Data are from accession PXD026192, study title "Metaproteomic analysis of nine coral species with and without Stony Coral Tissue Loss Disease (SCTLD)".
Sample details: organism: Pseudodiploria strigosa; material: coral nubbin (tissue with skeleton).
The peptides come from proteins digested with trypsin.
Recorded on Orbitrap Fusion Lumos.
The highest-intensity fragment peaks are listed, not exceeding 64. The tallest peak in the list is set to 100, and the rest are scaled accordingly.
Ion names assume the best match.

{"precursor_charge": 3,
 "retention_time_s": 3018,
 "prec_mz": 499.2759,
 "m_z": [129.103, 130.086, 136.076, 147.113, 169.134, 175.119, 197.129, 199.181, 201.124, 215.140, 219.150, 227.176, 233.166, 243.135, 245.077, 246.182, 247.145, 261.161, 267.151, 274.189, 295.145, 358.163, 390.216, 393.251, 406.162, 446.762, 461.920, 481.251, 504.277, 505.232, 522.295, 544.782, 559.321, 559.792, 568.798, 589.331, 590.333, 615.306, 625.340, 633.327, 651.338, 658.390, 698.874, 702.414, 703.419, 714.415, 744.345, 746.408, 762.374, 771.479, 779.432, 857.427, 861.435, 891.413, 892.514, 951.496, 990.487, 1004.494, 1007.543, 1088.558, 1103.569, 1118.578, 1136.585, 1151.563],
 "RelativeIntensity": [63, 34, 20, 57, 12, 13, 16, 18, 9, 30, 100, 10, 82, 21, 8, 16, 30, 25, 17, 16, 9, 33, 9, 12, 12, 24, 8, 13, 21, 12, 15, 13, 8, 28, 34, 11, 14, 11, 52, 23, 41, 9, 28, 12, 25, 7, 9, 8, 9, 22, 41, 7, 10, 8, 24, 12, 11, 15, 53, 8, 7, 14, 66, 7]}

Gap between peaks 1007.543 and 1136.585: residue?
Between the peaks lies a gap of 129.042, matching glutamate (E), for which the residue mass is 129.043.

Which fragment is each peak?
| m/z | ion |
|---|---|
| 129.103 | y1-H2O |
| 130.086 | y1-NH3 |
| 147.113 | y1 |
| 197.129 | y3²⁺ |
| 215.140 | internal IE-CO |
| 219.150 | a2 |
| 233.166 | internal FI-CO |
| 243.135 | internal IE |
| 245.077 | internal ED |
| 246.182 | y2 |
| 247.145 | b2 |
| 261.161 | internal FI |
| 358.163 | internal IED |
| 390.216 | y6²⁺ |
| 393.251 | y3 |
| 406.162 | internal EEF |
| 446.762 | y7²⁺ |
| 504.277 | y8²⁺ |
| 505.232 | internal FIED |
| 522.295 | y4 |
| 559.792 | y9-H2O²⁺ |
| 568.798 | y9²⁺ |
| 625.340 | y10²⁺ |
| 633.327 | y5-H2O |
| 651.338 | y5 |
| 698.874 | y11²⁺ |
| 779.432 | y6 |
| 892.514 | y7 |
| 1007.543 | y8 |
| 1103.569 | b9 |
| 1118.578 | y9-H2O |
| 1136.585 | y9 |

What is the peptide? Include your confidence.
VFIEDLKEEFVK
Confidence: 0.99

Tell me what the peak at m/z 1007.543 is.
Peak at m/z 1007.543, assigned y8: the last 8 residues (DLKEEFVK), charge 1+.

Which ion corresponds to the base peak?
That's a2 at m/z 219.150, in other words the first 2 residues (VF), charge 1+, minus CO.

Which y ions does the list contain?
y1, y2, y3, y4, y5, y6, y7, y8, y9, y10 and y11.

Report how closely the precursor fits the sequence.
Calculation gives m/z 499.2729, hence an error of +5.9 ppm.